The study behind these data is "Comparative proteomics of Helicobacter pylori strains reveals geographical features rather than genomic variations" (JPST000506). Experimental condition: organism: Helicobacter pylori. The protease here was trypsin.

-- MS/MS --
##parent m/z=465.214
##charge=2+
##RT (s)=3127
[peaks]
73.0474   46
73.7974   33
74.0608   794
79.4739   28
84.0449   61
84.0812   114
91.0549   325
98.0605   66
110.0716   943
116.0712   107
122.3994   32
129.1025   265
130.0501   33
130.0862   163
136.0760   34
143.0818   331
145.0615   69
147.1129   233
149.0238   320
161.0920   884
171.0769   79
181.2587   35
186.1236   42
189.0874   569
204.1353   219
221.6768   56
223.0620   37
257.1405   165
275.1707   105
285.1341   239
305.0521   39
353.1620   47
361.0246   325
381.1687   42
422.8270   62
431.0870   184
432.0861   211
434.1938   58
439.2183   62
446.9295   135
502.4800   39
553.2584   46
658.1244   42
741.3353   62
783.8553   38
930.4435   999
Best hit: TSSTNYEK - 0.95
Chemical formula: C38H60N10O17
Theoretical neutral mass: 928.4138 Da
Matched intensity: 38%
Cleavages seen: 4 of 7
Neutral mass: 928.413 Da
Residues whose order the peaks leave open: T1-S2, S3-T4, Y6-E7
Explained peaks:
161.09 a2
74.06 a1
189.09 b2
129.10 y1-H2O
147.11 y1
130.09 y1-NH3
84.08 imm. K-NH3
171.08 b2-H2O
439.22 y3
741.34 y6
84.04 imm. E-H2O
553.26 y4
136.08 imm. Y